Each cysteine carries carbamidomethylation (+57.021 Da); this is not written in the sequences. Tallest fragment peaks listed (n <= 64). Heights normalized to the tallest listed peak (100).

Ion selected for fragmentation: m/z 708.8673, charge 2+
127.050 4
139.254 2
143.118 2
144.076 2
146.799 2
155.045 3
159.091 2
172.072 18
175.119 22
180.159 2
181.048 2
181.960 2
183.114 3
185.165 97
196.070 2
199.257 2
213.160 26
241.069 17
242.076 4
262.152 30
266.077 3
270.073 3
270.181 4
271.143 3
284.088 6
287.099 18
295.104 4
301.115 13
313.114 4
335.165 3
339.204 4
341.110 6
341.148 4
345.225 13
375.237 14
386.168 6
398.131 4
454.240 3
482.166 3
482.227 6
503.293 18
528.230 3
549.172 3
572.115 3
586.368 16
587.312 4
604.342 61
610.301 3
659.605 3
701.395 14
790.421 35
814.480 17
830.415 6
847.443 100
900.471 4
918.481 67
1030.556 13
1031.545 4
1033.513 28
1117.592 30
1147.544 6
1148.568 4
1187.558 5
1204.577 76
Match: LVGNDAGWTQISR
Confidence in the match: almost certain
Modifications: none
Calculated mass: 1415.7157 Da
Precursor error: +3.0 ppm
Protein match: 2-hydroxyacyl-CoA lyase 2 (ILVBL, A1L0T0)
Residues: 544-556
Protein's organism: Homo sapiens
Measured neutral mass: 1415.720 Da
Order taken from the database: L1-V2
Ion assignments:
| m/z | ion |
|---|---|
| 144.076 | int GN-CO |
| 159.091 | immonium W |
| 172.072 | int GN |
| 175.119 | y(1) |
| 185.165 | a(2) |
| 213.160 | b(2) |
| 262.152 | y(2) |
| 270.181 | b(3) |
| 271.143 | int VGN |
| 287.099 | int GND |
| 301.115 | int NDA |
| 375.237 | y(3) |
| 386.168 | int VGND |
| 482.227 | b(5)-NH3 |
| 503.293 | y(4) |
| 587.312 | y(5)-NH3 |
| 604.342 | y(5) |
| 790.421 | y(6) |
| 830.415 | y(7)-NH3 |
| 847.443 | y(7) |
| 900.471 | y(8)-H2O |
| 918.481 | y(8) |
| 1033.513 | y(9) |
| 1147.544 | y(10) |
| 1187.558 | y(11)-NH3 |
| 1204.577 | y(11) |

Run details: Source organism: Homo sapiens. The technique used to fragment the peptides was HCD.